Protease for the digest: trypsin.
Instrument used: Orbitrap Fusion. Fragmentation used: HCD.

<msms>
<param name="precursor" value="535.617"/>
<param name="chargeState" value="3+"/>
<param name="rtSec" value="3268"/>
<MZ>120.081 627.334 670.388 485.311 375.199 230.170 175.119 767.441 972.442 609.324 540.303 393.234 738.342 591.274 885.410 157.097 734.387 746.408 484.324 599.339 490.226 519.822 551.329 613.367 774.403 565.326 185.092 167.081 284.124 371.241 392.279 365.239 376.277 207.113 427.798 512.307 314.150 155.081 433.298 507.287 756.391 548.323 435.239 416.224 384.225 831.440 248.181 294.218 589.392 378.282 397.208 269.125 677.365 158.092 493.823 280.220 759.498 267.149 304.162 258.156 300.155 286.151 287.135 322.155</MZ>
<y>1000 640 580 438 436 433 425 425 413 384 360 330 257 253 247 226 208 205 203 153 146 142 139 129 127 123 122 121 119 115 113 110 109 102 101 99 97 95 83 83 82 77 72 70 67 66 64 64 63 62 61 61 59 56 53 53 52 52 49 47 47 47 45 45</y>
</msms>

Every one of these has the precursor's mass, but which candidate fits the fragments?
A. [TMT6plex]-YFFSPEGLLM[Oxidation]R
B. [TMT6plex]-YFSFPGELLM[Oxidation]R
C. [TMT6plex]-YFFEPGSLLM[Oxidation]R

(B)
How many b and y ions does each candidate match? 10 for A, 12 for B and 6 for C.

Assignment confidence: 0.99
Peak annotations: 120.081: imm. F; 158.092: y1-NH3; 175.119: y1; 230.170: whole tag; 258.156: y2-CH4SO; 284.124: internal PGE; 300.155: internal GEL; 322.155: y2; 365.239: a1; 371.241: y3-CH4SO; 384.225: y7-CH4SO 2+; 393.234: b1; 397.208: internal PGEL; 416.224: y7 2+; 435.239: y3; 484.324: y4-CH4SO; 512.307: a2; 540.303: b2; 548.323: y4; 599.339: a3; 609.324: b3-H2O; 613.367: y5-CH4SO; 627.334: b3; 670.388: y6-CH4SO; 677.365: y5; 734.387: y6; 746.408: a4; 756.391: b4-H2O; 767.441: y7-CH4SO; 774.403: b4; 831.440: y7